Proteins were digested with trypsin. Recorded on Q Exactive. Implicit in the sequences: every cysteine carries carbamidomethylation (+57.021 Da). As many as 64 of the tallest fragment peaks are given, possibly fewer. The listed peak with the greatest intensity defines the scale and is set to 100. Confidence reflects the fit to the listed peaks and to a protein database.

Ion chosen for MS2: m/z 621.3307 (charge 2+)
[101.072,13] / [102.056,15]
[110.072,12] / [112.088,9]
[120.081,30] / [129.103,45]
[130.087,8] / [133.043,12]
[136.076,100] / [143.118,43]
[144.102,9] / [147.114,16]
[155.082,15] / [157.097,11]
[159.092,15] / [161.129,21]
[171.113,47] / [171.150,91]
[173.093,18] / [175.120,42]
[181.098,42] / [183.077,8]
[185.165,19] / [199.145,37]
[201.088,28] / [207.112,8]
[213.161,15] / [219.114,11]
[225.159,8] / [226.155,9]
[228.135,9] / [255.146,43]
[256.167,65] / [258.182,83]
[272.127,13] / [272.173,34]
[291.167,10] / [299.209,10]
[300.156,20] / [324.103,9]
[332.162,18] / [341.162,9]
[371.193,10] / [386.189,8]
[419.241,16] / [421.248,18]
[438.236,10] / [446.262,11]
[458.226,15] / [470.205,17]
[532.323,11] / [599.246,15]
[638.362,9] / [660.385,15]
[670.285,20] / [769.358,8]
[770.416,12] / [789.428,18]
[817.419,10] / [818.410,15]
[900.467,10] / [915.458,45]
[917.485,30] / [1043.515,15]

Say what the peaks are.
147.114: y1+ +K
446.262: y4+ +EAV
818.410: y7+ +GWE
915.458: y8+ +P
458.226: y8++
1043.515: y10+ +GA
199.145: b2+ +VV
256.167: b3+ +G
129.103: y1-H2O+
130.087: y1-NH3+
299.209: y3-H2O+
171.150: a2+
228.135: internal VGA
300.156: internal EAV
341.162: internal PGW
470.205: internal PGWE
599.246: internal PGWEE
670.285: internal PGWEEA
102.056: imm(E)
159.092: imm(W)

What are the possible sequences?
{"VVGAPGWEEAVK": "99%"}

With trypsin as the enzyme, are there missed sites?
No missed sites.

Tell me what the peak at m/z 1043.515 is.
m/z 1043.515 is y10+: the last 10 residues (GAPGWEEAVK), charge 1+.

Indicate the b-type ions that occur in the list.
b2 and b3.